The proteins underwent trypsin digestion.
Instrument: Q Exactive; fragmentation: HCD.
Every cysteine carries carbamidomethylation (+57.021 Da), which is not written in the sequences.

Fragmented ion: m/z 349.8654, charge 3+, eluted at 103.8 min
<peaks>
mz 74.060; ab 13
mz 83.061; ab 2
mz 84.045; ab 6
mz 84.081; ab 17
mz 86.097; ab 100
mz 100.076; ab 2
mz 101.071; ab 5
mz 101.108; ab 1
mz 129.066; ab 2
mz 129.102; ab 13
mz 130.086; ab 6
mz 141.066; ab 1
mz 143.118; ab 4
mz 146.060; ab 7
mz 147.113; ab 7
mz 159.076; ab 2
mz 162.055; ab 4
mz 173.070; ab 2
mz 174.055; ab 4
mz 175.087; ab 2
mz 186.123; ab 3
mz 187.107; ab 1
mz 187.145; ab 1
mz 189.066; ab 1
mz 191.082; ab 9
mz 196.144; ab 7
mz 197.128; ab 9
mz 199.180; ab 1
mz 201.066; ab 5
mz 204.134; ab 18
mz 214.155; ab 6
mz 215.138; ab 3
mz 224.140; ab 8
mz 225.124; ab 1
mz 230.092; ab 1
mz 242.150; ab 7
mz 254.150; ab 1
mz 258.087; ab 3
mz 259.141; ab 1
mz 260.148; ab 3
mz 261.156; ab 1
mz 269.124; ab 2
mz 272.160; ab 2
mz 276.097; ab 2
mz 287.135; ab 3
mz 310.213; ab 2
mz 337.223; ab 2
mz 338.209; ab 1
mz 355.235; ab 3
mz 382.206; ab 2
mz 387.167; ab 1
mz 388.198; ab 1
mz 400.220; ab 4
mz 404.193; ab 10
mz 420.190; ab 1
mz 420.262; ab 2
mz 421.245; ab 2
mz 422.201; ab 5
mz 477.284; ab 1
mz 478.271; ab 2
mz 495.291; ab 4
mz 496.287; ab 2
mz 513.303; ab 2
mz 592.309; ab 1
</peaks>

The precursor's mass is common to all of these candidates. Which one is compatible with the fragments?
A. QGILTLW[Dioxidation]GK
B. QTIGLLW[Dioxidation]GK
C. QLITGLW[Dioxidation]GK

C, namely QLITGLW[Dioxidation]GK.

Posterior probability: 90%
Fragment assignments: 74.060 = y1++ | 84.045 = imm Q-NH3 | 84.081 = imm K-NH3 | 86.097 = imm L/I | 101.071 = a1 | 101.108 = imm K | 129.102 = y1-H2O | 130.086 = y1-NH3 | 141.066 = internal TG-H2O | 147.113 = y1 | 159.076 = internal TG | 186.123 = y2-H2O | 187.107 = y2-NH3 | 187.145 = internal IT-CO | 197.128 = internal IT-H2O | 204.134 = y2 | 214.155 = a2 | 215.138 = internal IT | 224.140 = b2-H2O | 225.124 = b2-NH3 | 242.150 = b2 | 254.150 = internal ITG-H2O | 272.160 = internal ITG | 276.097 = internal W[Dioxidation]G | 337.223 = b3-H2O | 338.209 = b3-NH3 | 355.235 = b3 | 404.193 = y3-H2O | 422.201 = y3 | 495.291 = b5-H2O | 513.303 = b5 | 592.309 = y5